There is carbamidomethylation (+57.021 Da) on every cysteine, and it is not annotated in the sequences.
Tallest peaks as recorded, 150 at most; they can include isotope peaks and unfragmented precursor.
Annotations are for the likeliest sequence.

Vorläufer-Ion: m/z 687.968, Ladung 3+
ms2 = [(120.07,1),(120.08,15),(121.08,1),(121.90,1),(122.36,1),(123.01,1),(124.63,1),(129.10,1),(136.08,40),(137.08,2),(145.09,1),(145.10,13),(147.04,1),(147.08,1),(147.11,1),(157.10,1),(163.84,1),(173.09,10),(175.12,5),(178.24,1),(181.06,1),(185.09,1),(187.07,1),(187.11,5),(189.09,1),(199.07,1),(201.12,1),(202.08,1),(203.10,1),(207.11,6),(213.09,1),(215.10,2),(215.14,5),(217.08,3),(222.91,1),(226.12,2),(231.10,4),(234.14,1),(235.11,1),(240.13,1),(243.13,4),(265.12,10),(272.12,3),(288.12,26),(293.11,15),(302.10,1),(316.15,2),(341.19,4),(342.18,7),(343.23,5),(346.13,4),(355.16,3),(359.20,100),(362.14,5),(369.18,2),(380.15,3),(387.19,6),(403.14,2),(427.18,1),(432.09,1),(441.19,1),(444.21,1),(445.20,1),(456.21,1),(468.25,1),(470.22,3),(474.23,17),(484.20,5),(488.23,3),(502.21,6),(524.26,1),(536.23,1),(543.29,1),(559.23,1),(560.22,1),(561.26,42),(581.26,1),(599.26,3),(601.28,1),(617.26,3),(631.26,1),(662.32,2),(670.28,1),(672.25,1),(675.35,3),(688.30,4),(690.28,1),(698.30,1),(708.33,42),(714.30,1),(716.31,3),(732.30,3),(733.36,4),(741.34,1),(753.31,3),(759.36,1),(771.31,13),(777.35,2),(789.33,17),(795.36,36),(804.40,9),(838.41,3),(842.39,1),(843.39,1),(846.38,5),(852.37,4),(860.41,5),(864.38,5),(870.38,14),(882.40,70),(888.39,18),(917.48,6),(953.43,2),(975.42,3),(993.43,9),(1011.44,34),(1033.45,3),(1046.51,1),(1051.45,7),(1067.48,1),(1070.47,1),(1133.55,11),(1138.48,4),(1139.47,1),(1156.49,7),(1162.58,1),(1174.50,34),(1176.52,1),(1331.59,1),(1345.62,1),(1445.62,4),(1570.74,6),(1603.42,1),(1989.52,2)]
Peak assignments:
120.08 → imm. F
121.08 → imm. F isotope
129.10 → GV-CO internal
136.08 → imm. Y
137.08 → imm. Y isotope
145.10 → a2
157.10 → GV internal
173.09 → b2
175.12 → y1
185.09 → PS internal
187.07 → AD internal
187.11 → DV-CO internal
189.09 → ES-CO internal
199.07 → ES-H2O internal
201.12 → VT internal
203.10 → TE-CO internal
207.11 → SF-CO internal
213.09 → DP internal
215.10 → DV internal
217.08 → ES internal
231.10 → TE internal
235.11 → SF internal
265.12 → YE-CO internal
272.12 → DGV internal
288.12 → b3
293.11 → YE internal
302.10 → EDG internal
316.15 → DVT internal
341.19 → y3-H2O
342.18 → y3-NH3
346.13 → TED internal
359.20 → y3
362.14 → YES-H2O internal
369.18 → b4-H2O
380.15 → YES internal
387.19 → b4
403.14 → TEDG internal
470.22 → b5-H2O
474.23 → y4
488.23 → b5
561.26 → y5
708.33 → y6
714.30 → b7-H2O
732.30 → b7
771.31 → b8-H2O
777.35 → y7-H2O
789.33 → b8
795.36 → y7
864.38 → y8-H2O
870.38 → b9-H2O
882.40 → y8
888.39 → b9
993.43 → y9-H2O
1011.44 → y9
1033.45 → b10-H2O
1051.45 → b10
1156.49 → y10-H2O
1174.50 → y10
1445.62 → y13
First choice: TADVTEDGVYESSFSDPSR [99%]
Explained intensity: 81%; Species: Trichoplusia ni; Observed mass: 2060.882 Da; Order taken from the database: T1-A2, P17-S18

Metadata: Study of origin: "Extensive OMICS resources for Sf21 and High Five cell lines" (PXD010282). The study covers Spodoptera frugiperda and Trichoplusia ni. The sample: strain: High Five; material: cells; extract: tryptic peptides, high pH reversed-phase prefractionated; method: MaxQuant Andromeda peak list, HCD FTMS. enzyme=trypsin. Fragments with a clear isotope pattern were recalculated as singly charged ions.